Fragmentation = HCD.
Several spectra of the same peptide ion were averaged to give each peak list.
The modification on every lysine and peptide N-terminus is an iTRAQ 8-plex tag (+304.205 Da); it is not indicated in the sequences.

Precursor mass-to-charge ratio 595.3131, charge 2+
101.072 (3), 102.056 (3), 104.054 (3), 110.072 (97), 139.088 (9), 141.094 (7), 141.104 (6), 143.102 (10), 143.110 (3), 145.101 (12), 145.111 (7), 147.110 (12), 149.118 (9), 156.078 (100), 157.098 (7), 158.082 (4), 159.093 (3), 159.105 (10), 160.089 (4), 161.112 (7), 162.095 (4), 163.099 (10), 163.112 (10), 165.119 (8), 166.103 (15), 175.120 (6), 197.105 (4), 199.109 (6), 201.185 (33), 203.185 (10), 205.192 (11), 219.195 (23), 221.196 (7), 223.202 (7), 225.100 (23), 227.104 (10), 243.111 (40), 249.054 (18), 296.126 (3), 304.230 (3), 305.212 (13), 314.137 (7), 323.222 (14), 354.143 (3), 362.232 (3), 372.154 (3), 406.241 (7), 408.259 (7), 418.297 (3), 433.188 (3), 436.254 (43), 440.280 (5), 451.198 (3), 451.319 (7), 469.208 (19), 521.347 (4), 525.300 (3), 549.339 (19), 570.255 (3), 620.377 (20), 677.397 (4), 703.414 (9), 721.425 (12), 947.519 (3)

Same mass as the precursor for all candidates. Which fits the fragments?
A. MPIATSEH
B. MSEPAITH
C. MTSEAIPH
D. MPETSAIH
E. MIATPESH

E - MIATPESH.

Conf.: very strong
Peaks accounted for: 156.078 y1 | 243.111 y2 | 372.154 y3 | 469.208 y4 | 570.255 y5 | 436.254 b1 | 549.339 b2 | 620.377 b3 | 721.425 b4 | 947.519 b6 | 225.100 y2-H2O | 354.143 y3-H2O | 451.198 y4-H2O | 703.414 b4-H2O | 408.259 a1 | 521.347 a2 | 199.109 TP internal | 227.104 PE internal | 296.126 PES-H2O internal | 314.137 PES internal | 102.056 imm E | 104.054 imm M | 110.072 imm H | 305.212 tag ion